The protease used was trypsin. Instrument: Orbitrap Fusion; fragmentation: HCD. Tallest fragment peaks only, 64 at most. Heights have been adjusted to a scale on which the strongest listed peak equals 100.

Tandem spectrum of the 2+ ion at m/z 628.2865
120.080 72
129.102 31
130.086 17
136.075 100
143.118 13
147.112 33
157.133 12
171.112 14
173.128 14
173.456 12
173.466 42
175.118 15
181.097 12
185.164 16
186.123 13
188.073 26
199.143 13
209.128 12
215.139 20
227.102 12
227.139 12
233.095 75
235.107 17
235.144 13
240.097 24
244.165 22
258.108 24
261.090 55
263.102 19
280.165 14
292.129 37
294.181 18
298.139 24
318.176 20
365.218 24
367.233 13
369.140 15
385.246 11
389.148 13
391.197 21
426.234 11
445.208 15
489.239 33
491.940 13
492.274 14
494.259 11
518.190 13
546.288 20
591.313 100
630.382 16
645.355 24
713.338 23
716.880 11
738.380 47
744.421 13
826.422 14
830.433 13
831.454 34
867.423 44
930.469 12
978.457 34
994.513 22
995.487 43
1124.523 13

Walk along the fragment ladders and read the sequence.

In neutral form, the 2+ precursor at m/z 628.2865 has a mass of 1254.558 Da.

From the C-terminus, the y series, with water plus one proton (19.018) as its origin:
y1 147.112: +128.094 = K
y2 294.181: +147.069 = F
y3 365.218: +71.037 = A
y4 494.259: +129.041 = E
y5 591.313: +97.054 = P
y6 738.380: +147.067 = F
y7 867.423: +129.043 = E
y8 995.487: +128.064 = Q
y9 1124.523: +129.036 = E
Beyond the last y ion, up to the whole peptide (MH+): 131.04 = M

Here is the b series, read from the N-terminus and starting from a proton (1.007):
b2 261.090: +260.083 = a gap that fits E + M (order open)
b3 389.148: +128.058 = Q
b4 518.190: +129.042 = E

Match = MEQEFPEAFK, mass (calc.) = 1254.559 Da.

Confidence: 99%
What each peak is: 120.080 imm. F | 129.102 y1-H2O | 130.086 y1-NH3 | 147.112 y1 | 227.102 internal-PE | 233.095 a2 | 240.097 internal-EQ-H2O | 258.108 internal-EQ | 261.090 b2 | 294.181 y2 | 298.139 internal-PEA | 365.218 y3 | 389.148 b3 | 445.208 internal-FPEA | 489.239 y8-H2O^2+ | 494.259 y4 | 518.190 b4 | 591.313 y5 | 738.380 y6 | 867.423 y7 | 978.457 y8-NH3 | 995.487 y8 | 1124.523 y9
Likely also present: FDYSVVEVNGK, 2+, precursor 628.81. Ions: 263.102 b2 | 318.176 y3 | 546.288 y5 | 645.355 y6 | 744.421 y7 | 831.454 y8 | 994.513 y9